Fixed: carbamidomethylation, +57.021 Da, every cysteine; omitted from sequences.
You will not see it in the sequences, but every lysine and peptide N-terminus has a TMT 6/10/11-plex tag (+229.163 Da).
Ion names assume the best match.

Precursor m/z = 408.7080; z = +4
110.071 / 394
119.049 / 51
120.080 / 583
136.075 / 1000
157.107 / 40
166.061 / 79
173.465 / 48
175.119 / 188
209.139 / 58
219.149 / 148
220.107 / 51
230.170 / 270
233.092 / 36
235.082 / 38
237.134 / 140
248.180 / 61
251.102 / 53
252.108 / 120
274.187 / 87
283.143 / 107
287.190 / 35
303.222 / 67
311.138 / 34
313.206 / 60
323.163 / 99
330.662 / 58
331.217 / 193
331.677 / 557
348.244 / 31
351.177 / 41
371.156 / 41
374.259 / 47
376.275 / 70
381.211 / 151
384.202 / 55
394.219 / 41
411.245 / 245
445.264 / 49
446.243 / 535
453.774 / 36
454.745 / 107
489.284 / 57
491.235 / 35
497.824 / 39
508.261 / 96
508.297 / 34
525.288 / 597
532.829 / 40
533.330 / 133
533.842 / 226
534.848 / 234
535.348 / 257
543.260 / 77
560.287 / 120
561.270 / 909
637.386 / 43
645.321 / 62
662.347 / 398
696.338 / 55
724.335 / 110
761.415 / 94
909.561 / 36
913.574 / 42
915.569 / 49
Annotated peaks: imm H = 110.07 | imm F = 120.08 | imm Y = 136.08 | y1-H2O = 157.11 | y1 = 175.12 | int(VH-CO) = 209.14 | tag ion = 230.17 | int(VH) = 237.13 | int(HN) = 252.11 | y2 = 274.19 | int(YF-CO) = 283.14 | a1 = 303.22 | int(YF) = 311.14 | y5-NH3^2 = 323.16 | b1 = 331.22 | y5^2 = 331.68 | int(VHN) = 351.18 | y6^2 = 381.21 | int(FVH) = 384.20 | y3-NH3 = 394.22 | y3 = 411.25 | b2 = 446.24 | y7^2 = 454.75 | y4-NH3 = 508.26 | y4 = 525.29 | b3-H2O = 543.26 | b3 = 561.27 | y5-NH3 = 645.32 | y5 = 662.35 | a4 = 696.34 | b4 = 724.34 | y6 = 761.42
Candidate: TN[Deamidated]DYFVHNHVR
Confidence: 98%
Modifications: deamidation on N2; Calculated mass: 1630.8055 Da; Matched intensity: 76%; Bond coverage: 10 of 10; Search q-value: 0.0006; Protein match: Serine/threonine-protein phosphatase (CTHT_0067500, G0SGT5); Location: 285-295; Observed mass: 1630.803 Da; Order not fixed by the main ion series: none

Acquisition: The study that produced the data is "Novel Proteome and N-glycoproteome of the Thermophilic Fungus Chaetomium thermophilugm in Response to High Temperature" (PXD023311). organism=Thermochaetoides thermophila. Recorded for this sample: strain: CGMCC 3.17990; material: mycelium; medium: CCM medium; time: 3 days growth; temperature: 30, 50 and 55 °C mixed in one TMT set; fraction: 12. Protease for the digest: trypsin. Mass spectrometer Q Exactive Plus, fragmentation HCD.